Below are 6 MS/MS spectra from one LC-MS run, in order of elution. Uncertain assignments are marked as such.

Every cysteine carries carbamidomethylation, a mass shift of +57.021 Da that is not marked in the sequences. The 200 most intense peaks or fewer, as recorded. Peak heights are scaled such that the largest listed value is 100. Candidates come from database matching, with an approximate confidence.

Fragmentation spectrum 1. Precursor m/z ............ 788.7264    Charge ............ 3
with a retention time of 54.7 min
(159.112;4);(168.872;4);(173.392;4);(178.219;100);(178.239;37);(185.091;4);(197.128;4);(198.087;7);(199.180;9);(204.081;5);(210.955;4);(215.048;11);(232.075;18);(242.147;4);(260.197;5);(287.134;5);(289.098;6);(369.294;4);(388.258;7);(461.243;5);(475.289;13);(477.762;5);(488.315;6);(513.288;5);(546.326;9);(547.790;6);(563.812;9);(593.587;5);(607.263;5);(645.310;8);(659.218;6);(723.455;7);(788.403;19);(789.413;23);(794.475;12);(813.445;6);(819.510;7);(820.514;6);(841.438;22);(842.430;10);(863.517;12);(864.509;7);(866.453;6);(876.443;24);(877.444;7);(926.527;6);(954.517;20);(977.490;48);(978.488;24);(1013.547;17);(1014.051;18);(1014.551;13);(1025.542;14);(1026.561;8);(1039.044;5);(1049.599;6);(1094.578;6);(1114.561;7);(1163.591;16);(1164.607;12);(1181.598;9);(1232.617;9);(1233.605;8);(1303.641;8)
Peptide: unidentified

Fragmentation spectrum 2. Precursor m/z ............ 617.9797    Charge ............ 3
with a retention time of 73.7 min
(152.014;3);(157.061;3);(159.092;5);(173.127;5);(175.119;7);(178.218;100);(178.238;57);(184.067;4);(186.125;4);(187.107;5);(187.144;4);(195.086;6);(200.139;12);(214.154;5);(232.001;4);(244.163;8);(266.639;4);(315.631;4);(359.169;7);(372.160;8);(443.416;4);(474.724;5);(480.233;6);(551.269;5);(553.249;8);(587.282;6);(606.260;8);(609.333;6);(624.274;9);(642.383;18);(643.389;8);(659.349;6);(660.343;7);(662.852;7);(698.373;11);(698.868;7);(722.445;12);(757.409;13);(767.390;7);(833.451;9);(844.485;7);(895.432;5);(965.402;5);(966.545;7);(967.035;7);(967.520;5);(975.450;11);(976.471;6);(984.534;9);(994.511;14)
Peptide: GHSSPGTPFNIDPITSPK (fairly high)
Chemical formula: C82H126N22O27
Precursor error: +0.5 ppm
Bonds covered: 6 of 17
Peak labels: 244.16 y2, 642.38 y6, 757.41 y7, 984.53 y9, 195.09 b2, 624.27 b7, 967.52 y9-NH3, 606.26 b7-H2O, 965.40 b10-NH3, 643.39 y6 13C

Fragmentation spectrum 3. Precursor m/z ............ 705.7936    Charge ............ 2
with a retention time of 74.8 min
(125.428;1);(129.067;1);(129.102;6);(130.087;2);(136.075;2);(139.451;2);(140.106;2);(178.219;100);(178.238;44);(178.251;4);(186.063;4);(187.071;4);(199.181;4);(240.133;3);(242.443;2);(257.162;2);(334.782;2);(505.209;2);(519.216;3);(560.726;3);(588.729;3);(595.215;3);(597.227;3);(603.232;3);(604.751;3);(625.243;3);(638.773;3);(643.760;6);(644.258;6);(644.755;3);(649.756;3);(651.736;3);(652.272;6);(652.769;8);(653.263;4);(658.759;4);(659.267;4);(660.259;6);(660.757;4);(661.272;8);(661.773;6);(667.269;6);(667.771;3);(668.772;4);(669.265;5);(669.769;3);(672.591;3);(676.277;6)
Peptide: unassigned

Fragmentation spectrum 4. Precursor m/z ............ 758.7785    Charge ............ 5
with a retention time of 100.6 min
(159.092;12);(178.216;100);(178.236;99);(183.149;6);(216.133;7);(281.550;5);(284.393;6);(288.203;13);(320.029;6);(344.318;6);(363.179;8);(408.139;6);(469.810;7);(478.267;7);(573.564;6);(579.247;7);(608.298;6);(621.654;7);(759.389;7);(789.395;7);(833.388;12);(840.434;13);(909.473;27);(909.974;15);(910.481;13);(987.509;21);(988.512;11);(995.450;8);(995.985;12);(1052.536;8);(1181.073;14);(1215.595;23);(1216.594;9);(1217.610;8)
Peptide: SKPIDPTQHVVFYNPTHDQLWAPMFGPAHPYAK (low)
Peak labels: 478.27 y4, 840.43 y8, 987.51 y9, 1215.60 y11, 608.30 y11^2, 216.13 b2, 159.09 imm. W, 988.51 y9 13C, 1216.59 y11 13C

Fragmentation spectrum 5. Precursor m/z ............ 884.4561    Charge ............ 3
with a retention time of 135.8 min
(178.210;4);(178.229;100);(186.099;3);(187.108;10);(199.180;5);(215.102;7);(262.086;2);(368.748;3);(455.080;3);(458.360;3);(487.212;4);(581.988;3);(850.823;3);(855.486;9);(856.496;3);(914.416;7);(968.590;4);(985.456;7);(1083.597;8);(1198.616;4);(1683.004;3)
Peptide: ERQEELEALQNEVDLPVEELLR (low)
Peak labels: 855.49 y7, 1083.60 y9, 914.42 b7, 985.46 b8, 856.50 y7 13C

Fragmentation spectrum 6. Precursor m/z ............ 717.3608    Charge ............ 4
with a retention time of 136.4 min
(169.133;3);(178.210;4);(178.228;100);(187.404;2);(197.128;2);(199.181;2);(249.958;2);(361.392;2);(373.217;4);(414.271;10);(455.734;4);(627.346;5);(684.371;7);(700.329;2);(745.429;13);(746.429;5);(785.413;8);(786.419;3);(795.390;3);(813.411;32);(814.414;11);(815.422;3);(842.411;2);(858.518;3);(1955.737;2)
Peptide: no reliable match

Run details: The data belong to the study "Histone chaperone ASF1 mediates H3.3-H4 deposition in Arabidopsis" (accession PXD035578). The sample was taken from Arabidopsis thaliana. The study asks whether the Arabidopsis histone chaperone ASF1 works with the HIRA (H3.3) or CAF-1 (H3.1) deposition pathway. Immunoprecipitation-mass spectrometry of tagged ASF1A and ASF1B from inflorescences identified interacting proteins, alongside genetic, chromatin and transcriptomic analyses of asf1 mutants. Experimental condition: strain: Col-0; method: IP-MS, 140 min gradient, Orbitrap. The sample was digested using trypsin. The spectra were recorded with HCD fragmentation.